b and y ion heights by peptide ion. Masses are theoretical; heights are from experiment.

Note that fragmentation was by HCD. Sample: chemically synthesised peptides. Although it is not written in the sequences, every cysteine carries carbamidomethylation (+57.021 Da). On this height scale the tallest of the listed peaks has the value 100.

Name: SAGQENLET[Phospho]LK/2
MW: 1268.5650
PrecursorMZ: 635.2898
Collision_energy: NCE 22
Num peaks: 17
147.11 34 y1
159.08 40 b2
216.10 11 b3
260.20 12 y2
344.16 33 b4
441.21 28 y3
473.20 16 b5
527.74 19 y8^2
556.26 100 y9^2
570.25 36 y4
591.77 20 y10^2
683.34 26 y5
700.33 10 b7
797.38 58 y6
829.37 14 b8
926.42 63 y7
1111.50 61 y9

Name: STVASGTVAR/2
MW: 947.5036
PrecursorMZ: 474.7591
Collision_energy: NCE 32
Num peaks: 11
175.12 10 y1
189.09 19 b2
246.16 3 y2
288.16 7 b3
345.22 2 y3
359.19 3 b4
446.27 4 y4
503.29 26 y5
590.33 73 y6
661.36 100 y7
760.43 39 y8

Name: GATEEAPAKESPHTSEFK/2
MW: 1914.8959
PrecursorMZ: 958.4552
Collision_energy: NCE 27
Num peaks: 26
230.11 5 b3
294.18 14 y2
423.22 5 y3
488.20 9 b5
510.26 15 y4
559.24 18 b6
611.30 12 y5
679.34 35 y12^2
714.86 34 y13^2
779.38 13 y14^2
811.87 29 b16^2
843.90 6 y15^2
845.42 20 y7
885.40 33 b17^2
894.43 29 y16^2
932.45 18 y8
984.46 18 b10
1061.49 14 y9
1071.50 13 b11
1189.58 8 y10
1305.61 7 b13
1357.67 100 y12
1406.65 11 b14
1428.71 13 y13
1557.75 5 y14
1622.73 9 b16

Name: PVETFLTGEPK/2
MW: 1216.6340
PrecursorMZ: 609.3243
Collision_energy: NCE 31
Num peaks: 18
147.11 3 y1
197.13 52 b2
244.17 47 y2
326.17 26 b3
373.21 2 y3
427.22 10 b4
430.23 13 y4
531.28 17 y5
574.29 7 b5
644.36 20 y6
687.37 3 b6
788.42 2 b7
791.43 19 y7
845.44 2 b8
892.48 38 y8
974.48 4 b9
1021.52 100 y9
1120.59 31 y10

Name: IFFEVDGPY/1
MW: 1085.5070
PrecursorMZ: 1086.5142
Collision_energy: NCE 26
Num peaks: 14
261.16 39 b2
279.13 42 y2
336.16 28 y3
408.23 35 b3
451.18 18 y4
537.27 100 b4
550.25 39 y5
636.34 40 b5
679.29 12 y6
751.37 37 b6
808.39 31 b7
826.36 16 y7
905.44 3 b8
973.43 2 y8

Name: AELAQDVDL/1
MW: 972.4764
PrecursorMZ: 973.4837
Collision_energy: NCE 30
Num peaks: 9
201.09 59 b2
247.13 9 y2
314.17 100 b3
346.20 3 y3
385.21 45 b4
513.27 11 b5
589.28 11 y5
628.29 29 b6
727.36 5 b7